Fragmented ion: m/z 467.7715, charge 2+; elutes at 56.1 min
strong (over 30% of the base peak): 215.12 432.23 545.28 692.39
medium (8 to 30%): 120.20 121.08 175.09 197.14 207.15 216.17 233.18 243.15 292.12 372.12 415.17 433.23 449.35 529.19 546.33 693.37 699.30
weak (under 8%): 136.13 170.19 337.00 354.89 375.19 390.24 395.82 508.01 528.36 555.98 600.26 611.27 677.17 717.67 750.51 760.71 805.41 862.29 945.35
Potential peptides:
  ELFLGSIR [99%]
Elemental formula: C43H71N11O12; Monoisotopic mass: 933.5284 Da; Precursor error: +0.1 ppm; Explained intensity: 72%; Bonds covered: 6 of 7; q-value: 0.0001; Protein match: Complex I assembly factor ACAD9, mitochondrial (acad9.S, Q6DDF2); Residues: 43-50; Organism: Xenopus laevis; Order not shown by the fragments: S6-I7
Marked peaks:
120.20,Imm-F
175.09,y1+
215.12,a2+
243.15,b2+
372.12,b3-H2O+
375.19,y3+
390.24,b3+
415.17,y4-NH3+
432.23,y4+
433.23,y4+ isotope
528.36,y5-NH3+
545.28,y5+
546.33,y5+ isotope
692.39,y6+
693.37,y6+ isotope
805.41,y7+

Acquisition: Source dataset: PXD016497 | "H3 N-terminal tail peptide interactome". Origin (species): Xenopus laevis. Sample conditions: material: egg extract; extract: biotinylated H3.3 N-terminal tail peptide pull-down, streptavidin beads. Digestion of the proteins employed trypsin. Recorded with HCD fragmentation (instrument: Orbitrap Fusion). Fragment masses are of low resolution, good to about 0.5 m/z.